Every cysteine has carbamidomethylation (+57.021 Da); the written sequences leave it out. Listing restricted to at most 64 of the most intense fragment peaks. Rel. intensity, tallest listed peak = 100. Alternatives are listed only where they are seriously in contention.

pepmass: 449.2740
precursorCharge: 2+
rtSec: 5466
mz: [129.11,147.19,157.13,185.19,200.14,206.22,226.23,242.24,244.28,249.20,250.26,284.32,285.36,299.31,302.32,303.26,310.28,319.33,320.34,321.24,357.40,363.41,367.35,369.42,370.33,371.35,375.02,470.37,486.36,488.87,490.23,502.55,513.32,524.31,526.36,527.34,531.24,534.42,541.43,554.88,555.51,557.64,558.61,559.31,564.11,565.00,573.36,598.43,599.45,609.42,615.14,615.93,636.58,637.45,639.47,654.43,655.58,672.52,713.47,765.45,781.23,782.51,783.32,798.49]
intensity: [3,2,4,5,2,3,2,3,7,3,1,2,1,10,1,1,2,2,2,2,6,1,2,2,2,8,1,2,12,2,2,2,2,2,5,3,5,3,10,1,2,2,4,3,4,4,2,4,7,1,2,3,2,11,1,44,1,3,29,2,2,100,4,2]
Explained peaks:
m/z 244.28: y2 +KP
m/z 486.36: y4 +EL
m/z 599.45: y5 +I
m/z 713.47: y6 +N
m/z 185.19: b2 +AL
m/z 299.31: b3 +N
m/z 541.43: b5 +IE
m/z 654.43: b6 +L
m/z 782.51: b7 +K
m/z 636.58: b6-H2O
m/z 637.45: b6-NH3
m/z 157.13: a2
m/z 655.58: b6 13C
m/z 783.32: b7 13C
Likeliest peptide: ALNIELKP
Est. probability: 99%
Mods: none
Formula: C41H72N10O12
Error: +0.4 ppm
Explained intensity: 67%
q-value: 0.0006
Protein: Alkylphosphonate ABC transporter (B9G79_14220, A0A1Z3NAY7)
Taxon: Bdellovibrio bacteriovorus
Observed mass: 896.533 Da

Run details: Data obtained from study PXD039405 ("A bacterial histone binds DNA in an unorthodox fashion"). Conditions of this sample: organism: Bdellovibrio bacteriovorus; material: cells; extract: sucrose gradient top fraction (soluble cytosolic proteins); method: LTQ Orbitrap Velos, CID, 120 min stepped gradient. Digestion: trypsin. Fragmentation by CID. Fragments were measured at unit resolution, so match them within 0.5 m/z.